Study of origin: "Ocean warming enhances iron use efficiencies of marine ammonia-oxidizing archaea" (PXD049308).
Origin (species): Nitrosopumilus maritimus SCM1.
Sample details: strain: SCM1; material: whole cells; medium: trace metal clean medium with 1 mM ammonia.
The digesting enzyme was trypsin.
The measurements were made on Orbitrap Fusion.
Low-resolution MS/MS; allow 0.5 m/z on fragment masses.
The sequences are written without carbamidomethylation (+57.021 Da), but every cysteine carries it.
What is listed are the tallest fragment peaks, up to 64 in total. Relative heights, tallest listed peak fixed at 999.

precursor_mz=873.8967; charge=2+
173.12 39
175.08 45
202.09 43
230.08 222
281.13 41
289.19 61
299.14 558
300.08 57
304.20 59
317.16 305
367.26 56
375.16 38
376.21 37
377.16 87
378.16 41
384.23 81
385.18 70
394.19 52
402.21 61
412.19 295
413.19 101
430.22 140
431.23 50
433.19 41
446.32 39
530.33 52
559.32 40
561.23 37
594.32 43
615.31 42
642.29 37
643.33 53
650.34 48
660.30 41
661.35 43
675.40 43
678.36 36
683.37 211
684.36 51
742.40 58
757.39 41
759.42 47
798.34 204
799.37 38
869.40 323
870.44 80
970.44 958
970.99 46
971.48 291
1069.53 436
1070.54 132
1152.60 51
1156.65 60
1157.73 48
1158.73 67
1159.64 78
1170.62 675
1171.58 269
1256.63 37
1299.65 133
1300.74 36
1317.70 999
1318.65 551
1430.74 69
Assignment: DNSIFTVTADSYEER
How sure: 0.99
Other candidates: none in contention
Modifications: none | Molecular formula: C74H111N19O30 | Source protein: Nascent polypeptide-associated complex protein (nac, A9A620) | Location: 52-66 | Measured neutral mass: 1745.779 Da
Marked peaks: 175.08 [y(1)] | 202.09 [a(2)] | 230.08 [b(2)] | 289.19 [a(3)] | 299.14 [b(3)-18] | 304.20 [y(2)] | 317.16 [b(3)] | 402.21 [a(4)] | 412.19 [b(4)-18] | 430.22 [b(4)] | 431.23 [b(4) 13C] | 433.19 [y(3)] | 559.32 [b(5)-18] | 650.34 [a(6)] | 660.30 [b(6)-18] | 661.35 [b(6)-17] | 678.36 [b(6)] | 683.37 [y(5)] | 684.36 [y(5) 13C] | 798.34 [y(6)] | 799.37 [y(6) 13C] | 869.40 [y(7)] | 870.44 [y(7) 13C] | 970.44 [y(8)] | 1069.53 [y(9)] | 1070.54 [y(9) 13C] | 1152.60 [y(10)-18] | 1170.62 [y(10)] | 1171.58 [y(10) 13C] | 1299.65 [y(11)-18] | 1300.74 [y(11)-18 13C] | 1317.70 [y(11)] | 1318.65 [y(11) 13C] | 1430.74 [y(12)]